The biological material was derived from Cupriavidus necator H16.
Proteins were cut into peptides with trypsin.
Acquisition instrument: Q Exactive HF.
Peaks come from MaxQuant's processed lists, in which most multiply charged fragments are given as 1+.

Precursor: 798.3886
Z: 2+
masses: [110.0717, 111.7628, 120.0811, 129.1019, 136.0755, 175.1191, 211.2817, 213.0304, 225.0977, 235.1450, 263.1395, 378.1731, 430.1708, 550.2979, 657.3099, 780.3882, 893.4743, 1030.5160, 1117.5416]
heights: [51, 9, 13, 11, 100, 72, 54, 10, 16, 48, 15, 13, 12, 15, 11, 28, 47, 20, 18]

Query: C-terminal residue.
Arginine, written R.

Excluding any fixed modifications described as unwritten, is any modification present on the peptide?
Negative.

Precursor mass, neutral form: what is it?
1594.763 Da, the result of (m/z minus 1.00728) times 2.

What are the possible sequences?
VYDTSHLTELFDR
Chance of being right: 99%

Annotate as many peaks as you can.
Imm-H at 110.0717, Imm-F at 120.0811, Imm-Y at 136.0755, y1 at 175.1191, internal SH at 225.0977, a2 at 235.1450, b2 at 263.1395, y4 at 550.2979, y6 at 780.3882, y7 at 893.4743

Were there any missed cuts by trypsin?
Missed cleavages: none.